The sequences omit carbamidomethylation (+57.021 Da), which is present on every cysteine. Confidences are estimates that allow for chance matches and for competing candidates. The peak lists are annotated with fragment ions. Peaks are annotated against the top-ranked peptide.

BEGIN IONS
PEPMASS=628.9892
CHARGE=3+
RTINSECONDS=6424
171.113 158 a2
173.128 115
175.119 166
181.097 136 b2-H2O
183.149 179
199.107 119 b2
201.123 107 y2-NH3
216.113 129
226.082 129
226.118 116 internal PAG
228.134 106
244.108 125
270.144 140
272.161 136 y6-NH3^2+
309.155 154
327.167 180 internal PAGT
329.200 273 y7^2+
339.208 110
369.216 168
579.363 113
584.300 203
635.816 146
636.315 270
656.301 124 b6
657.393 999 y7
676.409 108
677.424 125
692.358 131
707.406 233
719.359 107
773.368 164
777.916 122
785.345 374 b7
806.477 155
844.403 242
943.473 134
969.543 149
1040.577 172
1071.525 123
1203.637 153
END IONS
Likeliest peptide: TPEWAAEICGIPAGTIAK (prob. 60%) / NQGDGPIYAYVGDKLFK (prob. 5%)
Another sequence also explains some of the peaks.
Observed mass: 1883.946 Da

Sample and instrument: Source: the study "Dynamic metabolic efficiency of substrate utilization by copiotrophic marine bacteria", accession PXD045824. Organisms in this study: Alteromonas macleodii and Ruegeria pomeroyi DSS-3. Sample details: strain: DSS-3; material: cells; medium: acetate. Cleavage enzyme: trypsin. Instrument of acquisition: Orbitrap Fusion.